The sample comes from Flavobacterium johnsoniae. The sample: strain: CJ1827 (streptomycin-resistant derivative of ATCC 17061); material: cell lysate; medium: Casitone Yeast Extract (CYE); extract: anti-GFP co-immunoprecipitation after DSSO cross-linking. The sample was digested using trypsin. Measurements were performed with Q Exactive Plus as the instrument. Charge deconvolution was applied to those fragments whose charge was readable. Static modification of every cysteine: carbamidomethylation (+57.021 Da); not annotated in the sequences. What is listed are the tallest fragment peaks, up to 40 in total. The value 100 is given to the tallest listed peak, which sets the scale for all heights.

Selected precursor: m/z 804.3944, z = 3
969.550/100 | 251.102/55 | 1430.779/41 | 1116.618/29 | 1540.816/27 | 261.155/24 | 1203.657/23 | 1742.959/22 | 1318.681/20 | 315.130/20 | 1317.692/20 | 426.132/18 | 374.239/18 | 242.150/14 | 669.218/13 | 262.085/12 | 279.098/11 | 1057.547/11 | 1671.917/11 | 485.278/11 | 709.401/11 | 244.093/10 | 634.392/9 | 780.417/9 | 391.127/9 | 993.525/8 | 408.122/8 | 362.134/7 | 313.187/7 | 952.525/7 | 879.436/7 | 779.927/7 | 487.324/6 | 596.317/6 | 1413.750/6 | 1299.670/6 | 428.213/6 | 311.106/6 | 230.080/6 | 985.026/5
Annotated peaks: 969.550 y8, 251.102 a2, 1430.779 y12, 1116.618 y9, 1540.816 y13-H2O, 261.155 y2, 1203.657 y10, 1742.959 y15, 315.130 internal NEA, 1317.692 y11, 426.132 b3, 374.239 y3, 242.150 internal LQ, 669.218 b5, 262.085 internal M[Oxidation]N, 279.098 b2, 1671.917 y14, 485.278 y8 2+, 709.401 internal PTHFIL, 244.093 internal NE, 634.392 y5, 391.127 internal M[Oxidation]NE, 993.525 y17 2+, 408.122 b3-H2O, 362.134 b3-CH4SO, 313.187 internal ALQ, 952.525 y8-NH3, 779.927 y13 2+, 487.324 y4, 596.317 internal PTHFI, 1413.750 y12-NH3, 428.213 internal NEAL, 311.106 internal YM[Oxidation]
Suggested sequence: DYM[Oxidation]NEALQLNSFPTHFILNK (99%)
Modified residues: oxidation on M3
Elemental formula: C109H163N27O33S
Precursor mass error: -0.6 ppm
Matched intensity: 90%
Cleavages seen: 14 of 19
Neutral mass: 2410.161 Da